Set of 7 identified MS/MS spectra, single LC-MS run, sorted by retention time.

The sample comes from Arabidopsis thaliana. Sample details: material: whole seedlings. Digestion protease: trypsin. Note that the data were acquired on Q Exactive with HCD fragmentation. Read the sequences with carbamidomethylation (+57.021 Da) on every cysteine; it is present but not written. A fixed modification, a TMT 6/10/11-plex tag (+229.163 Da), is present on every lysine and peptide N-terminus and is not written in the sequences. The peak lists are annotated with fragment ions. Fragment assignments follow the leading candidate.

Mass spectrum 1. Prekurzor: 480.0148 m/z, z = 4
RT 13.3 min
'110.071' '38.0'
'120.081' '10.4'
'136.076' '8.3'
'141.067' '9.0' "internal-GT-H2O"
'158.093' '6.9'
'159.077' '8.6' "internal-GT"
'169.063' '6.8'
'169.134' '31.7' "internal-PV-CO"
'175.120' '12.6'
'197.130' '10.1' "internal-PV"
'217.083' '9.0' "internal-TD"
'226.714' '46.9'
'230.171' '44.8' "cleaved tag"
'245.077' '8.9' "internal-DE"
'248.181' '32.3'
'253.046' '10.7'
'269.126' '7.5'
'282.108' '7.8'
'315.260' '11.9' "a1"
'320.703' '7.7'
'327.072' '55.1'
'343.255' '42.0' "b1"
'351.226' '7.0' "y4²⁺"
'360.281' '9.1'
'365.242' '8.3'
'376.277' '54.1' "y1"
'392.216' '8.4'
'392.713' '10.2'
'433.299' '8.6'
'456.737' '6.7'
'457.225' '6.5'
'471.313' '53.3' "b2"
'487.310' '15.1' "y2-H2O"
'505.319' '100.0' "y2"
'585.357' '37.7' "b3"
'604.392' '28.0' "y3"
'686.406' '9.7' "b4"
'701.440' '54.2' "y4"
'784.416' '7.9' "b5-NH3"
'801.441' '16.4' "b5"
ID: LQNTDEGTQPVEK
Chance of being right: 90%

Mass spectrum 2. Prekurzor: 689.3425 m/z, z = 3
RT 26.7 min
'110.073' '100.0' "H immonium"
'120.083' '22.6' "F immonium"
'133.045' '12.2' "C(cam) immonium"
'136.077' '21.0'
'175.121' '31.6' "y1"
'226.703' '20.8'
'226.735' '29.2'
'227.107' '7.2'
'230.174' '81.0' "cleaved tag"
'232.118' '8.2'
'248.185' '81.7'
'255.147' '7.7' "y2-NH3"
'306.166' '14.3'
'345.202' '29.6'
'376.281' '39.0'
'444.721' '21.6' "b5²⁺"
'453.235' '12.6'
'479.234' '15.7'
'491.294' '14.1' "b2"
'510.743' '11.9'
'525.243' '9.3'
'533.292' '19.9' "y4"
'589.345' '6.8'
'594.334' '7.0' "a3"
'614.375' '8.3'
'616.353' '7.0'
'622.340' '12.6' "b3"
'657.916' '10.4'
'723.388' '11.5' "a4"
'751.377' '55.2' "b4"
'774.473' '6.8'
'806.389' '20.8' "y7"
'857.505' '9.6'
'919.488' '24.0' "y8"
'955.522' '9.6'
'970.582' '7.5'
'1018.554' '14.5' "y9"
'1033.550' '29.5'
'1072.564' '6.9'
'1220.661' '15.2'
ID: NFMEHCVLGTDNFPR
Chance of being right: 99%

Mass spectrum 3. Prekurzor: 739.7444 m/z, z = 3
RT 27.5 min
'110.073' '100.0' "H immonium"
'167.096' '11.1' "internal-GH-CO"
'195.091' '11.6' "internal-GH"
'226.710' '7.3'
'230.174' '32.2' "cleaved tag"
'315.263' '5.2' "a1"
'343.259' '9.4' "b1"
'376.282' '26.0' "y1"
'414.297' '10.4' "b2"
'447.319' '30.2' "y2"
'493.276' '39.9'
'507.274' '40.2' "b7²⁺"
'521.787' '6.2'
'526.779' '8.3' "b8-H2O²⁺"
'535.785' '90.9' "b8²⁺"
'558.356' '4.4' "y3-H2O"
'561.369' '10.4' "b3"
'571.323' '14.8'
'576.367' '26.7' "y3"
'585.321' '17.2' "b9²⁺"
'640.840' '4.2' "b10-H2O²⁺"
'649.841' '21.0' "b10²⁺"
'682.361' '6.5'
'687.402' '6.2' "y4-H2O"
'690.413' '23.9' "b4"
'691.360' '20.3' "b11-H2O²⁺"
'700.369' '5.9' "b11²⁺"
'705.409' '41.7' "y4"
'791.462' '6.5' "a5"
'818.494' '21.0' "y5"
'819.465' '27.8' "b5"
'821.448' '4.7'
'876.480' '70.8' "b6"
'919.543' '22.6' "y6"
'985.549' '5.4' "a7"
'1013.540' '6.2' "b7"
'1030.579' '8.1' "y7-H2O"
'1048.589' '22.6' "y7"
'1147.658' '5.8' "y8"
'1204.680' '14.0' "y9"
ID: LAFEEGHGVETLEEAK
Chance of being right: 99%

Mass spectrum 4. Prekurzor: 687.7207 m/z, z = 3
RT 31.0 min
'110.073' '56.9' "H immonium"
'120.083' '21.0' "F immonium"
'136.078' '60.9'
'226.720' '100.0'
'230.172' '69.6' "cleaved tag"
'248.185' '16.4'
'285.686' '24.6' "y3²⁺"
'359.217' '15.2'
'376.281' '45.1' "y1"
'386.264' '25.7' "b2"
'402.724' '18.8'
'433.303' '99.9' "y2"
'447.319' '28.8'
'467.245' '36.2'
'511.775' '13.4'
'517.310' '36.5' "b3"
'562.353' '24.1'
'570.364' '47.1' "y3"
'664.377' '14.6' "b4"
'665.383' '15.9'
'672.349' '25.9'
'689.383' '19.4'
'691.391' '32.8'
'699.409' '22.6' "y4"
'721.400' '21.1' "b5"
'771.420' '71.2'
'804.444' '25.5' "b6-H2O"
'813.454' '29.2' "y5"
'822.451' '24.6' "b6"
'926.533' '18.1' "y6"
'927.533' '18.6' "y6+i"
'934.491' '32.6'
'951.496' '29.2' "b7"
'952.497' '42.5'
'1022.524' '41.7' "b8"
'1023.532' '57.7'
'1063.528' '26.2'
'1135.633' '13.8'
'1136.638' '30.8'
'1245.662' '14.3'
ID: GVMFGTEALLNEHGK
Chance of being right: 99%

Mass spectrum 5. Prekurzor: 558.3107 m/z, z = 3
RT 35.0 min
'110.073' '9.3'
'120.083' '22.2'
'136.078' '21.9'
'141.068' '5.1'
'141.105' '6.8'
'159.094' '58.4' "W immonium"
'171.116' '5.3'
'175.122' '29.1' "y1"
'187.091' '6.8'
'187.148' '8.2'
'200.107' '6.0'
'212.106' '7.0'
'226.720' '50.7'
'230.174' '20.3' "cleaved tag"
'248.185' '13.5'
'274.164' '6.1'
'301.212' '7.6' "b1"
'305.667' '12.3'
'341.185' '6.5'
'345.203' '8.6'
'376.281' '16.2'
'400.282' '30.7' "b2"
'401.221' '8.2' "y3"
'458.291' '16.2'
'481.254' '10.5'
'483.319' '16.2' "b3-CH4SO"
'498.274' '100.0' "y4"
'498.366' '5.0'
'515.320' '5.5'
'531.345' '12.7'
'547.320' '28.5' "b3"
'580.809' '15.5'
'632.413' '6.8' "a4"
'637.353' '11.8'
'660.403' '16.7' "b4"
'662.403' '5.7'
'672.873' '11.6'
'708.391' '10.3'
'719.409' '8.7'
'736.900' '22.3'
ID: AVM[Oxidation]LWTLDPPER
Chance of being right: 99%

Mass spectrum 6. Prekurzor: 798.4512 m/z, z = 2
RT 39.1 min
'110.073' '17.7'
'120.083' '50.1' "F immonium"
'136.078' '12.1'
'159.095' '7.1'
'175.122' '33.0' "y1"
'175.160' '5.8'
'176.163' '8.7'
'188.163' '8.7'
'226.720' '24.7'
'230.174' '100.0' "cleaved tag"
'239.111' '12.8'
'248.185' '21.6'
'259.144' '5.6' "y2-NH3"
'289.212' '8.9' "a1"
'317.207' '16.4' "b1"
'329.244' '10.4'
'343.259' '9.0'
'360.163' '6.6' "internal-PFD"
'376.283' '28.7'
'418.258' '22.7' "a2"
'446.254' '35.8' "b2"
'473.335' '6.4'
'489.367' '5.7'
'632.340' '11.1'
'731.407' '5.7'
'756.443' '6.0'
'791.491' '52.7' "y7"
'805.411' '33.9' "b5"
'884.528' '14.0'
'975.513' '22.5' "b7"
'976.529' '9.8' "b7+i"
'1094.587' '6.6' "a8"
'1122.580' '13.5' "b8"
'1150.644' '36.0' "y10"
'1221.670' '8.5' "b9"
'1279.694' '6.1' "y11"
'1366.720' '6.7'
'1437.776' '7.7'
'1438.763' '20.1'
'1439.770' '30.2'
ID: SEPFDLGFVVTR
Chance of being right: 99%

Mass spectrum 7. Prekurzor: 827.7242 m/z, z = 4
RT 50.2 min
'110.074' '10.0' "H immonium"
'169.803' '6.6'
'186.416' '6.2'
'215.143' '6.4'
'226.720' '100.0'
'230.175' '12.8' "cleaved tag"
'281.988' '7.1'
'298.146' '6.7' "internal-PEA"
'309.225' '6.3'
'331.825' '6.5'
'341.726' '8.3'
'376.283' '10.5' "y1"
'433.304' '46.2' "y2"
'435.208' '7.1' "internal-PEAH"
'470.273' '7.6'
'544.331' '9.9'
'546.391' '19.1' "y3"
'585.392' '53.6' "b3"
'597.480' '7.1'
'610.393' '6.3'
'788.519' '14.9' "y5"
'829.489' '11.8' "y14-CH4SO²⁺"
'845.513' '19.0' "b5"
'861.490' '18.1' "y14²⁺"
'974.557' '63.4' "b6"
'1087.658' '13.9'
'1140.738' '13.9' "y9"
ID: LLEPYEIATVEVPEAHM[Oxidation]GPVVELLGK
Chance of being right: 90%